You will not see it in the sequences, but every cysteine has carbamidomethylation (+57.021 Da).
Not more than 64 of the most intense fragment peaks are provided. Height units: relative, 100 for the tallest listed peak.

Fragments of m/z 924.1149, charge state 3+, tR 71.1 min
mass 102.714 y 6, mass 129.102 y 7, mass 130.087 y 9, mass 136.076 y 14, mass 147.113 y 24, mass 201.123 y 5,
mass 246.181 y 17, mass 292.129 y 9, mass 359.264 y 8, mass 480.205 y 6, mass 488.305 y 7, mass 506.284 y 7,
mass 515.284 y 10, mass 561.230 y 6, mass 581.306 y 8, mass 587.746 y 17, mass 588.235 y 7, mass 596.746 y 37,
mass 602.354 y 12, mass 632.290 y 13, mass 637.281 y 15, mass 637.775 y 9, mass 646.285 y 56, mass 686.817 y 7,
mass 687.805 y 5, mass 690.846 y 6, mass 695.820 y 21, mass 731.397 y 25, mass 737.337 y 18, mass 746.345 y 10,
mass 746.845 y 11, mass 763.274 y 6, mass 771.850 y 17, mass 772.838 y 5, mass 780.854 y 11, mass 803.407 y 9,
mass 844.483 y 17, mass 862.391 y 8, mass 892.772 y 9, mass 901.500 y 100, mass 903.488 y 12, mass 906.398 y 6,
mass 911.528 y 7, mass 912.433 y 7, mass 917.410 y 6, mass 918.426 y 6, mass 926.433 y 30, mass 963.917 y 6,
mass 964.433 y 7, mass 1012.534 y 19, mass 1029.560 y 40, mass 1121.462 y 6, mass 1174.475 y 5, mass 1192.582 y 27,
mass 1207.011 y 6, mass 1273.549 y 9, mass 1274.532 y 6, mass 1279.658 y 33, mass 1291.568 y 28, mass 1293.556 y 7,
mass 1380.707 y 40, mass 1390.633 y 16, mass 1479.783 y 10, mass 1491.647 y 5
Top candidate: EGSGDTTDKTEAVVTSYQGLENEIVK (prob. 99%)
Modifications: none | Formula: C116H188N30O48 | Matched intensity: 82% | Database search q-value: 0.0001
Fragment matches: y1-H2O at 129.102, y1-NH3 at 130.087, imm. Y at 136.076, y1 at 147.113, int(VT) at 201.123, y2 at 246.181, int(YQ) at 292.129, y3 at 359.264, y4 at 488.305, y9-H2O^2 at 506.284, y9^2 at 515.284, b11^2 at 561.230, b12-H2O^2 at 587.746, b12-NH3^2 at 588.235, b12^2 at 596.746, y5 at 602.354, b13-H2O^2 at 637.281, b13-NH3^2 at 637.775, b13^2 at 646.285, b14-H2O^2 at 686.817, y12^2 at 690.846, b14^2 at 695.820, y6 at 731.397, b15-H2O^2 at 737.337, b15^2 at 746.345, b15^2 M+1 at 746.845, b8 at 763.274, b16-H2O^2 at 780.854, y7 at 844.483, b17-H2O^2 at 862.391, y8 at 901.500, precursor-NH3^3 at 918.426, b18-H2O^2 at 926.433, b19^2 at 963.917, y9-NH3 at 1012.534, y9 at 1029.560, b11 at 1121.462, b12-H2O at 1174.475, b13-H2O at 1273.549, b13-NH3 at 1274.532, y11 at 1279.658, b13 at 1291.568, y12 at 1380.707, b14 at 1390.633, y13 at 1479.783

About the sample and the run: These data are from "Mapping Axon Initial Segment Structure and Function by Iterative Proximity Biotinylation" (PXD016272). The sample comes from Rattus norvegicus. Experimental condition: strain: Sprague-Dawley; material: primary hippocampal neurons; extract: streptavidin pull-down of biotinylated proteins. Proteins were cut into peptides with trypsin. Fragmentation technique: HCD.